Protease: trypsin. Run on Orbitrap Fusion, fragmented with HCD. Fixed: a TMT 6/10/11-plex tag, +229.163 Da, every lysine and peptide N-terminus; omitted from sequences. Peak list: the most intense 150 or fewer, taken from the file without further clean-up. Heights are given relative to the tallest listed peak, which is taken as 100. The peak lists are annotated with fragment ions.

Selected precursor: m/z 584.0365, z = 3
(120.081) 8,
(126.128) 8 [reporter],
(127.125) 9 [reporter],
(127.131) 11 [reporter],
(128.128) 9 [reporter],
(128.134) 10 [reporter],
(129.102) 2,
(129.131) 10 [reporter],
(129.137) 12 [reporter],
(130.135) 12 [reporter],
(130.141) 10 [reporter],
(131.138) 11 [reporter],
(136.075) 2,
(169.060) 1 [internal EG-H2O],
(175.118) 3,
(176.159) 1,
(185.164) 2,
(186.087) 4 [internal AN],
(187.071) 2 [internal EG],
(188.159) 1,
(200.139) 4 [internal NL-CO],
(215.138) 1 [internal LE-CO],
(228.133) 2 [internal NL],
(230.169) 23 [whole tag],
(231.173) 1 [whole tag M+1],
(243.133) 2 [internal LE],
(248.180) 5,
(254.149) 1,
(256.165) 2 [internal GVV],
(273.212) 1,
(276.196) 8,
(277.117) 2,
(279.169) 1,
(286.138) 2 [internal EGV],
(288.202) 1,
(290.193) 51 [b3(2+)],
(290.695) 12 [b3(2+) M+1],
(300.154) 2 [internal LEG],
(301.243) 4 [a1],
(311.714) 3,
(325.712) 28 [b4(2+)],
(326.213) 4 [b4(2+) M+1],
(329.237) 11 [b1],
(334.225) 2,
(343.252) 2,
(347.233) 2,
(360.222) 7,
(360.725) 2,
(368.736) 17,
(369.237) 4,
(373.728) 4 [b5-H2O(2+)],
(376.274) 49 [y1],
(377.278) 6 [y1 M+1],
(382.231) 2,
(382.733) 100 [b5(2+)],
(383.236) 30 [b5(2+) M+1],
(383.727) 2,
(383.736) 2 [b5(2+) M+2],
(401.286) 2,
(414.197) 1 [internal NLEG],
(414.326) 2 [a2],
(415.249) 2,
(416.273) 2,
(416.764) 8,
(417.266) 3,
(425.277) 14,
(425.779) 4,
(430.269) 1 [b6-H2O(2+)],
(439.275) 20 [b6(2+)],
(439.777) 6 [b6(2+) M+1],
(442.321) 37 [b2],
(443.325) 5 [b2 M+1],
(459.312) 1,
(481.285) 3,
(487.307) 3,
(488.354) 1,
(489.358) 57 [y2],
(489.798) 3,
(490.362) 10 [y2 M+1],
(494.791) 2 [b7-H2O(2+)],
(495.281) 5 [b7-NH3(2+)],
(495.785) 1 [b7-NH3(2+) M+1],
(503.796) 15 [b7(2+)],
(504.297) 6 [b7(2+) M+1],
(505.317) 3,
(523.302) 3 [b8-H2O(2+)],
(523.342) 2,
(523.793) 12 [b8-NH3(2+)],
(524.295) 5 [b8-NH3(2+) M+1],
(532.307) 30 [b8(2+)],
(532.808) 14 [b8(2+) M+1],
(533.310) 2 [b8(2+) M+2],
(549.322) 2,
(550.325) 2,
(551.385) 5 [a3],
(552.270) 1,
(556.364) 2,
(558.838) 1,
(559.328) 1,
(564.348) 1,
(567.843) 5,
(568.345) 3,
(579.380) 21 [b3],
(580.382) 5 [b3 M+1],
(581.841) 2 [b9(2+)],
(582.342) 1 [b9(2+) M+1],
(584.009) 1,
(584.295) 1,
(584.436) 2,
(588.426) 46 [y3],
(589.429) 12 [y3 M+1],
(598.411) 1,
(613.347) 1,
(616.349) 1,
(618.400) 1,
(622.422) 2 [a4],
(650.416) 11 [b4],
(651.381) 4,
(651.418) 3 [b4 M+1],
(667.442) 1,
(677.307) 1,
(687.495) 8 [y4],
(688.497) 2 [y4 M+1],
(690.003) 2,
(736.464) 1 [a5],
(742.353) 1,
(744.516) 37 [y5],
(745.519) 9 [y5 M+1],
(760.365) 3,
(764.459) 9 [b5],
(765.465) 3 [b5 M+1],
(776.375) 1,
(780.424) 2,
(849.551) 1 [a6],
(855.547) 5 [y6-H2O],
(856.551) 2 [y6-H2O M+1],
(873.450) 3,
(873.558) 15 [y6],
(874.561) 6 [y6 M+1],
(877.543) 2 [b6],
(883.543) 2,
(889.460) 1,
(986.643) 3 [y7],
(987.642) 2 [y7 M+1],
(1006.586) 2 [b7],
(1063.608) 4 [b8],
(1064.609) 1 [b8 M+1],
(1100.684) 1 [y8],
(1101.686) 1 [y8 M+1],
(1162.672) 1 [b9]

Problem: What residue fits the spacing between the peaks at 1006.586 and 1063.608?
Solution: The residue mass of glycine (G) is 57.021, which matches the gap of 57.022.

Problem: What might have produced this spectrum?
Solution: VLHANLEGVVLK - near certain, 99%

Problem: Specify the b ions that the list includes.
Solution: b1, b2, b3, b4, b5, b6, b7, b8 and b9.

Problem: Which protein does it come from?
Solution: DNA ligase (DNAlig3, Q9VG84), residues 423 to 434.

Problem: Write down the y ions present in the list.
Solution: y1, y2, y3, y4, y5, y6, y7 and y8.

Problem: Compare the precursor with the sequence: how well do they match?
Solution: Calc. m/z 584.0379, error -2.4 ppm.